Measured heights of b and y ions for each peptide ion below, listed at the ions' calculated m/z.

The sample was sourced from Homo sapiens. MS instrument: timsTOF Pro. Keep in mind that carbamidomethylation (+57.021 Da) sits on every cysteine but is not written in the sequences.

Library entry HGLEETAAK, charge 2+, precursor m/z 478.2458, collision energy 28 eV
- 308.172, 77 (b3)
- 437.214, 100 (b4)
- 566.257, 63 (b5)
- 648.320, 38 (y6)
- 667.305, 80 (b6)
- 738.342, 99 (b7)
- 761.404, 72 (y7)
- 818.425, 88 (y8)

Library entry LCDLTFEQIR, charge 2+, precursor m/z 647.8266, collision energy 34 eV
- 389.149, 88 (b3)
- 416.262, 100 (y3)
- 545.304, 7 (y4)
- 603.281, 40 (b5)
- 692.373, 65 (y5)
- 793.420, 66 (y6)
- 906.504, 66 (y7)
- 1021.531, 80 (y8)
- 1181.562, 53 (y9)

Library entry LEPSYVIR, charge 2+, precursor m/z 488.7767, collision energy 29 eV
- 387.271, 79 (y3)
- 550.335, 37 (y4)
- 637.367, 65 (y5)
- 734.420, 100 (y6)
- 863.462, 87 (y7)

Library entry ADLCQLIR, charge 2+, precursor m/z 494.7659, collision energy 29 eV
- 288.203, 50 (y2)
- 401.287, 45 (y3)
- 529.346, 40 (y4)
- 689.376, 100 (y5)
- 701.329, 35 (b6)
- 814.413, 29 (b7)
- 917.487, 21 (y7)

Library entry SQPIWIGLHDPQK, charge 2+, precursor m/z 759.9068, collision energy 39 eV
- 216.098, 56 (b2)
- 313.151, 84 (b3)
- 372.224, 75 (y3)
- 426.235, 100 (b4)
- 612.314, 65 (b5)
- 624.310, 55 (y5)
- 737.394, 37 (y6)
- 782.420, 72 (b7)
- 794.416, 27 (y7)
- 907.500, 60 (y8)
- 1032.562, 44 (b9)
- 1093.579, 58 (y9)
- 1303.716, 58 (y11)

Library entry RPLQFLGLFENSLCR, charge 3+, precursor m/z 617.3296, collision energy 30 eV
- 448.234, 55 (y3)
- 463.285, 68 (b8(2+))
- 495.304, 17 (b4)
- 535.266, 74 (y4)
- 642.372, 99 (b5)
- 649.309, 78 (y5)
- 755.456, 26 (b6)
- 778.351, 60 (y6)
- 812.478, 100 (b7)
- 925.420, 32 (y7)
- 925.562, 67 (b8)
- 1072.630, 18 (b9)
- 1095.525, 57 (y9)

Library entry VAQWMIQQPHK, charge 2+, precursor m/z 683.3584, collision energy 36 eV
- 381.224, 60 (y3)
- 509.283, 68 (y4)
- 637.342, 65 (y5)
- 750.426, 96 (y6)
- 857.434, 100 (b7)
- 881.466, 33 (y7)
- 985.492, 55 (b8)
- 1067.546, 96 (y8)

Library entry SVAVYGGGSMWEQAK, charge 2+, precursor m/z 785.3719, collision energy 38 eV
- 258.145, 100 (b3)
- 346.208, 34 (y3)
- 357.213, 53 (b4)
- 475.251, 34 (y4)
- 520.277, 72 (b5)
- 661.330, 46 (y5)
- 691.341, 59 (b8)
- 792.371, 52 (y6)
- 879.403, 45 (y7)
- 909.413, 45 (b10)
- 936.424, 18 (y8)
- 993.446, 74 (y9)
- 1050.467, 30 (y10)
- 1213.531, 91 (y11)
- 1312.599, 23 (y12)
- 1383.636, 46 (y13)

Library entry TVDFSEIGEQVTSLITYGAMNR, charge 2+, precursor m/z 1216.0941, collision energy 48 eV
- 420.202, 100 (y3)
- 548.261, 43 (y5)
- 550.251, 56 (b5)
- 812.372, 92 (y7)
- 1038.540, 51 (y9)
- 1106.500, 81 (b10)
- 1125.572, 48 (y10)
- 1639.811, 64 (y15)

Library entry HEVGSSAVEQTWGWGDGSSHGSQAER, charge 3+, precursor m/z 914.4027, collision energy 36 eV
- 267.109, 100 (b2)
- 687.295, 28 (y13(2+))
- 715.806, 83 (y14(2+))
- 767.368, 74 (b8)
- 892.387, 57 (b17(2+))
- 896.411, 44 (b9)
- 1125.517, 55 (b11)
- 1187.504, 14 (y12)
- 1188.515, 44 (y23(2+))

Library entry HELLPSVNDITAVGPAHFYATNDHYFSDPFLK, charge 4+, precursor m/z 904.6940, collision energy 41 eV
- 267.109, 53 (b2)
- 380.193, 97 (b3)
- 407.265, 50 (y3)
- 493.277, 93 (b4)
- 503.254, 62 (b9(2+))
- 504.318, 98 (y4)
- 577.287, 69 (y9(2+))
- 590.330, 49 (b5)
- 610.320, 50 (b11(2+))
- 619.345, 31 (y5)
- 677.362, 48 (b6)
- 695.372, 51 (b13(2+))
- 706.377, 31 (y6)
- 776.430, 100 (b7)
- 853.445, 34 (y7)
- 859.396, 53 (y14(2+))
- 890.473, 83 (b8)
- 1001.460, 95 (y16(2+))
- 1005.500, 62 (b9)
- 1016.509, 37 (y8)
- 1036.979, 37 (y17(2+))
- 1067.042, 11 (b20(2+))
- 1085.505, 77 (y18(2+))
- 1114.016, 39 (y19(2+))
- 1117.566, 36 (b21(2+))
- 1118.584, 39 (b10)
- 1163.550, 62 (y20(2+))
- 1199.069, 46 (y21(2+))
- 1232.101, 69 (b23(2+))
- 1249.592, 37 (y22(2+))
- 1389.737, 25 (b13)
- 1420.669, 65 (y25(2+))